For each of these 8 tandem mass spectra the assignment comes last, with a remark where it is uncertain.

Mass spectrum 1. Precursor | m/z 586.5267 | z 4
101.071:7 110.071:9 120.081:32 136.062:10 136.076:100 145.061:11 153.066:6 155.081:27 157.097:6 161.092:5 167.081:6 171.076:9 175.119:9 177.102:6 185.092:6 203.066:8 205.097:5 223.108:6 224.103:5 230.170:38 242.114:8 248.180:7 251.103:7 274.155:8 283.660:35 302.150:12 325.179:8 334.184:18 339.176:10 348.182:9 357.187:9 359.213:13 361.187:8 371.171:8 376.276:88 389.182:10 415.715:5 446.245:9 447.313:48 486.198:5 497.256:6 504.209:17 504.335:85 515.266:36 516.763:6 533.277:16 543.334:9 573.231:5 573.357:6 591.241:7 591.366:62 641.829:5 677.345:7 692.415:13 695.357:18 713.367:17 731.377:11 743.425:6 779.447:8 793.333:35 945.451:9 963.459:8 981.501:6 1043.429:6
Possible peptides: {"(+229.16)-ESS(+79.97)PTYSPGFSDSTSGAK(+229.16)": "50%", "(+229.16)-ESSPTYS(+79.97)PGFSDSTSGAK(+229.16)": "35%", "(+229.16)-ESSPT(+79.97)YSPGFSDSTSGAK(+229.16)": "10%"}
Same sequence; the site is what is uncertain.
What each peak is for the first candidate: {"immonium F": 120.081, "immonium Y": 136.076, "int SG": 145.061, "int PG": 155.081, "int SP-CO": 157.097, "int SP-H2O": 167.081, "int GF-CO": 177.102, "int SP": 185.092, "int SD": 203.066, "int GF": 205.097, "int YS-CO": 223.108, "int SPG-H2O": 224.103, "tag ion": 230.170, "int SPG": 242.114, "int YS": 251.103, "int PGF": 302.150, "b1": 359.213, "y1": 376.276, "int SPGF": 389.182, "b2": 446.245, "y2": 447.313, "int PGFSD": 504.209, "y3": 504.335, "b3-H3PO4": 515.266, "y4-H2O": 573.357, "int PGFSDS": 591.241, "y4": 591.366, "y11 2+": 641.829, "y5": 692.415, "b5-H3PO4": 713.367, "y6": 779.447, "b5-H2O": 793.333, "b7-H3PO4": 963.459, "y8": 981.501, "b7-H2O": 1043.429}

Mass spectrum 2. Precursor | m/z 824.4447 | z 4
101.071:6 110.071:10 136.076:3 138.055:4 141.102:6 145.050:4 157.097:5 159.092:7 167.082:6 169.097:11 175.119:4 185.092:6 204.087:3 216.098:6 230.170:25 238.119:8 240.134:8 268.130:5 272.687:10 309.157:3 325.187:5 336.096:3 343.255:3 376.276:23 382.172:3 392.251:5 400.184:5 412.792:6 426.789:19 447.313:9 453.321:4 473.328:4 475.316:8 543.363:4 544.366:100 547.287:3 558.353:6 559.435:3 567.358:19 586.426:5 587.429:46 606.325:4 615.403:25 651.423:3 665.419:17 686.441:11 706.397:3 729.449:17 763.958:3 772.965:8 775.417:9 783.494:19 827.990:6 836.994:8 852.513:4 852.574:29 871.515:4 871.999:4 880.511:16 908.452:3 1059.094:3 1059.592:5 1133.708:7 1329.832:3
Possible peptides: {"(+229.16)-K(+229.16)PPAPPSPVQSQSPSTNWS(+79.97)PAAPAK(+229.16)": "95%"}
What each peak is: {"immonium Q": 101.071, "int PA-CO": 141.102, "int PS-CO": 157.097, "immonium W": 159.092, "int PS-H2O": 167.082, "int PA": 169.097, "int PS": 185.092, "int QS": 216.098, "tag ion": 230.170, "int PAA": 240.134, "y3 2+": 272.687, "int PVQ": 325.187, "int S(+79.97)PA": 336.096, "y1": 376.276, "y6 2+": 392.251, "int SQSP": 400.184, "b4 2+": 426.789, "y2": 447.313, "b5 2+": 475.316, "y3": 544.366, "int PPAPPS": 547.287, "b7-H2O 2+": 558.353, "a1": 559.435, "b7 2+": 567.358, "b1": 587.429, "int PPSPVQ": 606.325, "y4": 615.403, "b9 2+": 665.419, "y5": 686.441, "b10 2+": 729.449, "b11-H2O 2+": 763.958, "b11 2+": 772.965, "y6": 783.494, "b12-H2O 2+": 827.990, "b12 2+": 836.994, "y7-H3PO4": 852.513, "b4": 852.574, "b13-NH3 2+": 871.999, "b13 2+": 880.511, "b7": 1133.708, "b9": 1329.832}

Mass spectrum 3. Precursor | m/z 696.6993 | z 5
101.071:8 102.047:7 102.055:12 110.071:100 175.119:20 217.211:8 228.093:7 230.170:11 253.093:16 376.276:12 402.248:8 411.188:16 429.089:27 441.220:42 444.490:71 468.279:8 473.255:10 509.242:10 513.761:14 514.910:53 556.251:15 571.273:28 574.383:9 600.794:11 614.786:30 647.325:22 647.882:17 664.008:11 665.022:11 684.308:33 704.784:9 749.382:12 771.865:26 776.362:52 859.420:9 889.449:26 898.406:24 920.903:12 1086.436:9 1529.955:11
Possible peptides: {"(+229.16)-GGSSEELHDSPQDS(+79.97)SDPARPGNEHQDHER": "35%", "(+229.16)-GGSSEELHDSPQDSS(+79.97)DPARPGNEHQDHER": "30%", "(+229.16)-GGSSEELHDS(+79.97)PQDSSDPARPGNEHQDHER": "20%"}
Same sequence; the site is what is uncertain.
What each peak is for the first candidate: {"immonium Q": 101.071, "immonium E": 102.055, "immonium H": 110.071, "y1": 175.119, "tag ion": 230.170, "int HD": 253.093, "y6 2+": 411.188, "y3": 441.220, "b8 2+": 513.761, "y13 3+": 514.910, "y4": 556.251, "b9 2+": 571.273, "b10 2+": 614.786, "b5": 647.325, "y5": 684.308, "y13 2+": 771.865, "b6": 776.362, "b7": 889.449}

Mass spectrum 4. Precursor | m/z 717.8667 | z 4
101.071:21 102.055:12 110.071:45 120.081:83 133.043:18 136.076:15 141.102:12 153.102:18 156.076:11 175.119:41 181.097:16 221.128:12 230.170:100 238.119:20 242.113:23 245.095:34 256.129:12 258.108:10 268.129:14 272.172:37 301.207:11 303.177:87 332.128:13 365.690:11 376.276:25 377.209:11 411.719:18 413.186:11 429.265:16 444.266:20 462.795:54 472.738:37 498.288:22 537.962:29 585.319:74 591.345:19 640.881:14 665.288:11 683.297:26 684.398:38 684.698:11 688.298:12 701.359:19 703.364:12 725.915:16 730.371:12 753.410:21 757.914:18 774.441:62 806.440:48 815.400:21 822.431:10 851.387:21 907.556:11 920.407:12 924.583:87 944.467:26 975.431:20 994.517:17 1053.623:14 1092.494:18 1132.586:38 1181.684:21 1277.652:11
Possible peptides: {"(+229.16)-AQS(+79.97)SPASATFPM(+15.99)SVQEPPTK(+229.16)PR": "75%", "(+229.16)-AQSS(+79.97)PASATFPM(+15.99)SVQEPPTK(+229.16)PR": "25%"}
Same sequence; the site is what is uncertain.
What each peak is for the first candidate: {"immonium Q": 101.071, "immonium E": 102.055, "immonium F": 120.081, "y1": 175.119, "tag ion": 230.170, "int SPA-H2O": 238.119, "int PM(+15.99)": 245.095, "int SPA": 256.129, "int QE": 258.108, "y2": 272.172, "b1": 301.207, "int PM(+15.99)S": 332.128, "b2": 429.265, "y6 2+": 462.795, "b3-H3PO4": 498.288, "y12 3+": 537.962, "b4-H3PO4": 585.319, "y8 2+": 591.345, "y9 2+": 640.881, "b4-H2O": 665.288, "b4": 683.297, "y10 2+": 684.398, "int PM(+15.99)SVQE": 688.298, "y11-CH4SO 2+": 725.915, "b6-H3PO4": 753.410, "y11 2+": 757.914, "y12-CH4SO 2+": 774.441, "y12 2+": 806.440, "b6": 851.387, "y6-NH3": 907.556, "b7-H2O": 920.407, "y6": 924.583, "y7": 1053.623, "b9-H2O": 1092.494, "y8": 1181.684}

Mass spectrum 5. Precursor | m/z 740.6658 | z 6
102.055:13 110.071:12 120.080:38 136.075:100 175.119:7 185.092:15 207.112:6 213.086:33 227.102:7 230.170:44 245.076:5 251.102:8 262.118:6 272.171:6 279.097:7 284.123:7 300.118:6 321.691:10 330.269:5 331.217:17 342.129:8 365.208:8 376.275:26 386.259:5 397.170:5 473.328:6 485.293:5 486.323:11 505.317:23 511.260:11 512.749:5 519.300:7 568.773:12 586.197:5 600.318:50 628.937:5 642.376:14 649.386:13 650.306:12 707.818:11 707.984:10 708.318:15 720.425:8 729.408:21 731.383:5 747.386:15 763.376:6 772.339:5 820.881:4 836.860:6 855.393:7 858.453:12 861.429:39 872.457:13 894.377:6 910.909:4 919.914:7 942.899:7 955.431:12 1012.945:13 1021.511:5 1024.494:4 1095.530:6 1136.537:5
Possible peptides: {"(+229.16)-TPGDFNYAYQK(+229.16)PESTTES(+79.97)PDEEDYDYESHEK(+229.16)": "65%", "(+229.16)-TPGDFNYAYQK(+229.16)PES(+79.97)TTESPDEEDYDYESHEK(+229.16)": "15%", "(+229.16)-TPGDFNYAYQK(+229.16)PEST(+79.97)TESPDEEDYDYESHEK(+229.16)": "5%", "(+229.16)-TPGDFNYAYQK(+229.16)PESTT(+79.97)ESPDEEDYDYESHEK(+229.16)": "5%"}
Same sequence; the site is what is uncertain.
What each peak is for the first candidate: {"immonium E": 102.055, "immonium H": 110.071, "immonium F": 120.080, "immonium Y": 136.075, "int PD-CO": 185.092, "int PD": 213.086, "int PE": 227.102, "tag ion": 230.170, "int DE": 245.076, "int DY-CO": 251.102, "int FN": 262.118, "int DY": 279.097, "y3 2+": 321.691, "b1": 331.217, "int PDE": 342.129, "y4 2+": 365.208, "y1": 376.275, "b3": 485.293, "int QK(+229.16)": 486.323, "y2": 505.317, "y6 2+": 511.260, "y7 2+": 568.773, "int PDEED": 586.197, "b4": 600.318, "y13 3+": 628.937, "y3": 642.376, "int YQK(+229.16)": 649.386, "y8 2+": 650.306, "y9 2+": 707.818, "y9 2+ M+1": 708.318, "int AYQK(+229.16)": 720.425, "y4": 729.408, "b5": 747.386, "y10 2+": 772.339, "y11 2+": 836.860, "y5": 858.453, "b6": 861.429, "b11 2+": 872.457, "y12 2+": 894.377, "y13 2+": 942.899, "y6": 1021.511, "b7": 1024.494, "b8": 1095.530, "y7": 1136.537}

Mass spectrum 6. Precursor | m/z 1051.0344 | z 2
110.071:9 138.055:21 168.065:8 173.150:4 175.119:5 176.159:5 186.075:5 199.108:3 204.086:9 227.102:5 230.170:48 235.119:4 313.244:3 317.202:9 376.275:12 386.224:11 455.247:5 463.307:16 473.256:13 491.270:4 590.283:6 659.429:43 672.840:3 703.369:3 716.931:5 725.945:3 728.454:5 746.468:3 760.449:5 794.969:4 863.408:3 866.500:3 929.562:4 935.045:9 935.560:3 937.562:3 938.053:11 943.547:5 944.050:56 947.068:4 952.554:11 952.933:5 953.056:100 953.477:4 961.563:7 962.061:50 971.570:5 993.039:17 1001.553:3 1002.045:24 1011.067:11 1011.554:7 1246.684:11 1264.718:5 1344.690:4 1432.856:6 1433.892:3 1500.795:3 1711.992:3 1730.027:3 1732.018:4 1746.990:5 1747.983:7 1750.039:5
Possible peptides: {"(+229.16)-SS(+79.97)SPYSK(+229.16)S(+79.97)PVSK(+229.16)": "45%", "(+229.16)-SSS(+79.97)PYSK(+229.16)S(+79.97)PVSK(+229.16)": "20%", "(+229.16)-SS(+79.97)SPYS(+79.97)K(+229.16)SPVSK(+229.16)": "20%", "(+229.16)-SSS(+79.97)PYS(+79.97)K(+229.16)SPVSK(+229.16)": "10%"}
Same sequence; the site is what is uncertain.
What each peak is for the first candidate: {"tag ion": 230.170, "b1": 317.202, "y1": 376.275, "b2-H3PO4": 386.224, "y2": 463.307, "b3-H3PO4": 473.256, "y4": 659.429, "b8-H3PO4 2+": 672.840, "y9-H3PO4 2+": 716.931, "y5-H3PO4": 728.454, "y10-H3PO4 2+": 760.449, "precursor-H3PO4 2+": 1002.045, "y9-H3PO4": 1432.856}

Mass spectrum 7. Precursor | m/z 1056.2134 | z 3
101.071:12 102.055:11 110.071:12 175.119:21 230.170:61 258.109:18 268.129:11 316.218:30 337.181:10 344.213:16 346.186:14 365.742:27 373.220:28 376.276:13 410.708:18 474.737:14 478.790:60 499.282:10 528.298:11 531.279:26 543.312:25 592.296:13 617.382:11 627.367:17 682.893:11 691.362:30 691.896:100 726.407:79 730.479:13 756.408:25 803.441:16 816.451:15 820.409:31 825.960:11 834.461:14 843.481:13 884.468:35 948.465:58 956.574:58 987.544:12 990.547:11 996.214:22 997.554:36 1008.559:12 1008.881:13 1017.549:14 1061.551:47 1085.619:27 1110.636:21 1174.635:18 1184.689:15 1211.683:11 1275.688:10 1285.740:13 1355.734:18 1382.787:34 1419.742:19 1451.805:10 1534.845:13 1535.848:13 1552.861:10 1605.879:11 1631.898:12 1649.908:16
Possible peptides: {"(+229.16)-NM(+15.99)TVEQLLTGSPTS(+79.97)PTVEPEK(+229.16)PTR": "98%"}
What each peak is: {"immonium Q": 101.071, "immonium E": 102.055, "y1": 175.119, "tag ion": 230.170, "int EQ": 258.109, "a1": 316.218, "b1": 344.213, "y4 2+": 365.742, "y3": 373.220, "y6 2+": 478.790, "b3-CH4SO": 528.298, "y7 2+": 543.312, "b3": 592.296, "b4-CH4SO": 627.367, "y10-H2O 2+": 682.893, "b4": 691.362, "y10 2+": 691.896, "y11-H3PO4 2+": 726.407, "y4": 730.479, "b5-CH4SO": 756.408, "b5": 820.409, "b6-CH4SO": 884.468, "b6": 948.465, "y6": 956.574, "b7-CH4SO": 997.554, "b7": 1061.551, "y7": 1085.619, "b8-CH4SO": 1110.636, "b8": 1174.635, "y8": 1184.689, "b9-CH4SO": 1211.683, "b9": 1275.688, "y9": 1285.740, "b11-CH4SO": 1355.734, "y10": 1382.787, "b11": 1419.742, "y11-H3PO4": 1451.805, "y12-H3PO4": 1552.861, "y13-H3PO4": 1649.908}

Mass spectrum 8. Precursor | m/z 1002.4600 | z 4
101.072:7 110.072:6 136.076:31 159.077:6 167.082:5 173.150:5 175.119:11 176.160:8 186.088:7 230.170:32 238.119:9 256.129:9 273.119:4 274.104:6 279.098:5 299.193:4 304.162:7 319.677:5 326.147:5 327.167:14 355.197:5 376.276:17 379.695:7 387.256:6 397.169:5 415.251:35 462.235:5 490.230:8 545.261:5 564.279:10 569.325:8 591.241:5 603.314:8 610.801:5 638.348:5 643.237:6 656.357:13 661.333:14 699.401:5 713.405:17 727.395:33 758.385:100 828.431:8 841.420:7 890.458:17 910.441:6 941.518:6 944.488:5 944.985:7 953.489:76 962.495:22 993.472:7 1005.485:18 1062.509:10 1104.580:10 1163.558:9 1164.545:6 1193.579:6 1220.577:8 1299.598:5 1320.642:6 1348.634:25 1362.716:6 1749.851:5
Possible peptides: {"(+229.16)-GQPGSAYDGTGQPSAAYLSMSQGAVANANST(+79.97)PPPYER": "40%", "(+229.16)-GQPGSAYDGTGQPS(+79.97)AAYLSMSQGAVANANSTPPPYER": "15%", "(+229.16)-GQPGSAYDGTGQPSAAYLS(+79.97)MSQGAVANANSTPPPYER": "10%", "(+229.16)-GQPGSAYDGTGQPSAAYLSMS(+79.97)QGAVANANSTPPPYER": "10%", "other": "25%"}
Same sequence; the site is what is uncertain.
What each peak is for the first candidate: {"immonium Q": 101.072, "immonium Y": 136.076, "int SA": 159.077, "y1": 175.119, "int GQ": 186.088, "tag ion": 230.170, "int PSA-H2O": 238.119, "int PSA": 256.129, "int SQG": 273.119, "int DGT": 274.104, "int YD": 279.098, "y2": 304.162, "int PSAA": 327.167, "y6 2+": 379.695, "a2": 387.256, "b2": 415.251, "int PSAAY": 490.230, "y4": 564.279, "b4": 569.325, "int PGSAYD": 591.241, "int PSAAYL": 603.314, "b5-H2O": 638.348, "b5": 656.357, "y5": 661.333, "a6": 699.401, "b6": 727.395, "y6": 758.385, "y7-H3PO4": 841.420, "b7": 890.458, "b8": 1005.485, "b9": 1062.509, "b10": 1163.558, "b11": 1220.577, "a12": 1320.642, "b12": 1348.634}

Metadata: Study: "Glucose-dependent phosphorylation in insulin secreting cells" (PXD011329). The sample was obtained from Rattus norvegicus. Proteins were digested with trypsin. Measurements were performed with LTQ Orbitrap Elite as the instrument.